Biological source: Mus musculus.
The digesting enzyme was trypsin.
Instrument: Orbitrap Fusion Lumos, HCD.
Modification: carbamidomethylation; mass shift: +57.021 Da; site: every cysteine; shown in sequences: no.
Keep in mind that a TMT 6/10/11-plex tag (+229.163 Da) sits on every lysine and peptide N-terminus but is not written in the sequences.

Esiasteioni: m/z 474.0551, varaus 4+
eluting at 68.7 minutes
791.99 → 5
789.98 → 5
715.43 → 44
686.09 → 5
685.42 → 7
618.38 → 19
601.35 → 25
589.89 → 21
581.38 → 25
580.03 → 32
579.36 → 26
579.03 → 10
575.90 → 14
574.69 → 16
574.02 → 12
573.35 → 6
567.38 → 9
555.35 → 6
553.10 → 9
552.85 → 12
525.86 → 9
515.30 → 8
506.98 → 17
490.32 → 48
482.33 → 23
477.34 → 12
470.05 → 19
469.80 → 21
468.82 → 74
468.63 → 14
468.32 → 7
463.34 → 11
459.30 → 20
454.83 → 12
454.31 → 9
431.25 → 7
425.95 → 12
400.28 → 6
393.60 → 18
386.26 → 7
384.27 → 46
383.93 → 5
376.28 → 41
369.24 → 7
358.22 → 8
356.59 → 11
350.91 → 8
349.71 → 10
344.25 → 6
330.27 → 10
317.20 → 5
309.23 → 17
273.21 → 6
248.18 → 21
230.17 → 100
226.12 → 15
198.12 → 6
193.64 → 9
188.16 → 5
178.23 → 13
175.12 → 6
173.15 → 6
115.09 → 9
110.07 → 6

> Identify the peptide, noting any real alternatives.
RLPKPQPQNK
Match probability: 0.99

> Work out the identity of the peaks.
{"193.64": "b1++", "198.12": "int PQ-CO", "226.12": "int PQ", "230.17": "whole tag", "349.71": "y4-NH3++", "350.91": "b5+++", "358.22": "y4++", "376.28": "y1", "393.60": "b6+++", "425.95": "b7+++", "468.63": "b8+++", "468.82": "b4-NH3++", "469.80": "precursor-NH3++++", "470.05": "precursor-NH3++++ M+1", "477.34": "b4++", "482.33": "b2-NH3", "490.32": "y2", "525.86": "b5++", "581.38": "b6-NH3++", "589.89": "b6++", "601.35": "y3-NH3", "618.38": "y3", "715.43": "y4"}

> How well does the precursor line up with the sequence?
Since the calculated m/z is 474.0555, the error works out to -0.8 ppm.

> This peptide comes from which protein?
Ribosomal RNA processing protein 1 homolog A (Rrp1, P56183), residues 421 to 430.

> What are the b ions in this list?
b1, b4, b5, b6, b7 and b8.

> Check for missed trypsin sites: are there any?
The sequence shows 1: after R1.